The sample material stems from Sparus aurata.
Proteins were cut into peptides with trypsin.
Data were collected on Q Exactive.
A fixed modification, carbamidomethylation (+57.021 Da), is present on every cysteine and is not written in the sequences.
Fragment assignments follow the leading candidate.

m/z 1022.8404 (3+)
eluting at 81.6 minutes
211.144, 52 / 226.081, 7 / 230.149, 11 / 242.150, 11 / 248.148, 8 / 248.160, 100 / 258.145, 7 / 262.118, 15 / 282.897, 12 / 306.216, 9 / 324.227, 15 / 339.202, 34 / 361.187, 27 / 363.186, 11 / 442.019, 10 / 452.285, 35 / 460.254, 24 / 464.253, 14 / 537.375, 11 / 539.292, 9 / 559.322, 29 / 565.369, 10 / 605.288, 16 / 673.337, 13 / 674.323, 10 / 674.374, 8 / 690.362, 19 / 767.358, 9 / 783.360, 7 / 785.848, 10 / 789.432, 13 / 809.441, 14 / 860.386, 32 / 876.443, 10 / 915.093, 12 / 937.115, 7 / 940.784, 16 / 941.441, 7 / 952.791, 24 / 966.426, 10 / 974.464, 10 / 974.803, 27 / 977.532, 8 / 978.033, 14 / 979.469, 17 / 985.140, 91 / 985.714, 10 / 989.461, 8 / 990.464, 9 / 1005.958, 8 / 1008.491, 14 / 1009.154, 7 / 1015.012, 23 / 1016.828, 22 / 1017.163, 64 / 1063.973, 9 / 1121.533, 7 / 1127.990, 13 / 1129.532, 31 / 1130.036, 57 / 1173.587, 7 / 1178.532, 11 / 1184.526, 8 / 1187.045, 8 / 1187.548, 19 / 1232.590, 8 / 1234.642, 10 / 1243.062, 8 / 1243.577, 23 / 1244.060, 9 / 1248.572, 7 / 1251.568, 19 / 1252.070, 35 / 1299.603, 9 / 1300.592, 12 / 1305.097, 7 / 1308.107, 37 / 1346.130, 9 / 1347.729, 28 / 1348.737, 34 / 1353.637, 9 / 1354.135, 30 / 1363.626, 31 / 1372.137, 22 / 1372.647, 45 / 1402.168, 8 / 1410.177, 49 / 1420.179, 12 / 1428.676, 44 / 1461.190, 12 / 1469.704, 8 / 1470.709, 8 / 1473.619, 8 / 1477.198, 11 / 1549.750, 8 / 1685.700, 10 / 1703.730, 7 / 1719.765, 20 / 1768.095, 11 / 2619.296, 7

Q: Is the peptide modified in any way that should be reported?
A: No, none to report.

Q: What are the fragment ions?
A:
- y2+ +TK, 248.16
- y3+ +D, 363.19
- y5+ +NQ, 605.29
- y8+ +ATV, 876.44
- y12++, 674.32
- y14++ +GE, 767.36
- y16+ +GE, 1719.77
- y16++, 860.39
- y18++ +PD, 966.43
- y21++ +AVR, 1129.53
- y22++ +D, 1187.05
- y23++ +E, 1251.57
- y24++ +L, 1308.11
- y25++ +Q, 1372.14
- y25+++, 915.09
- y26++ +L, 1428.68
- y26+++, 952.79
- y27++ +P, 1477.20
- y27+++, 985.14
- b2+ +LP, 211.14
- b3+ +L, 324.23
- b4+ +Q, 452.29
- b5+ +L, 565.37
- b7+ +ED, 809.44
- b12+, 1347.73
- b18++, 989.46
- b26++, 1410.18
- y2-H2O+, 230.15
- y22-NH3++, 1178.53
- y23-NH3++, 1243.06
- y24-NH3++, 1299.60
- y25-NH3++, 1363.63
- b3-H2O+, 306.22
- b10-H2O++, 559.32
- a5+, 537.38
- p-H2O+++, 1016.83
- p-NH3+++, 1017.16
- int. LQ, 242.15
- int. PLQ, 339.20
- y21++ isotope, 1130.04
- y22++ isotope, 1187.55
- y23++ isotope, 1252.07
- b12+ isotope, 1348.74
- y25++ isotope, 1372.65

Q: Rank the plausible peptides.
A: LPLQLEDAVRPDGEGEEEGRATVNQDTK
Reliability: secure
Could also be: -